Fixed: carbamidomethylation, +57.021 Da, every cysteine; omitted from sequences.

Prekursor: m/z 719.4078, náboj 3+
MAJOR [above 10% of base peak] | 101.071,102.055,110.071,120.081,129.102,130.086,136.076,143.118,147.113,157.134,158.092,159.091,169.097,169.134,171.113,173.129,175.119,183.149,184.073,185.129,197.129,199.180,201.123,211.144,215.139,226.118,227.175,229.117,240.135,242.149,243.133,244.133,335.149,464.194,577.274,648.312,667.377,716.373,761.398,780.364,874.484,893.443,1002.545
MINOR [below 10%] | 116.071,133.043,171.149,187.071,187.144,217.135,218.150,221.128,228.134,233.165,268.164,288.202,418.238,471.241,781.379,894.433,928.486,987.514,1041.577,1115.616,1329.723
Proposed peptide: LELDIDKTLLQLLAIECR
How sure: high, 99%
Modifications: only the fixed ones
Molecular formula: C95H166N24O30S
Precursor error: +4.3 ppm
Cleavages seen: 12 of 17
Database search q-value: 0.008
Protein's organism: Neurospora crassa
Measured neutral mass: 2155.202 Da
Order taken from the database: L1-E2, L3-D4, I5-T8
Fragment matches: 648.312 y5, 215.139 a2, 243.133 b2, 761.398 y6, 175.119 y1, 335.149 y2, 101.071 Imm-Q, 577.274 y4, 874.484 y7, 102.055 Imm-E, 1002.545 y8, 464.194 y3, 158.092 y1-17, 1115.616 y9, 1041.577 b9, 471.241 b4, 133.043 Imm-C(cam), 928.486 b8

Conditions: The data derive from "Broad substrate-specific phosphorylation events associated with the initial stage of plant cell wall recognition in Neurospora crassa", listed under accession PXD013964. Sample organism: Neurospora crassa. Sample conditions: strain: FGSC 2489; genotype: wild type; medium: Vogel's salts, pre-grown on 2% sucrose; treatment: glucomannodextrins; dose: 2 mM; time: 2 minute. Protease for the digest: trypsin. Spectrometer: Q Exactive.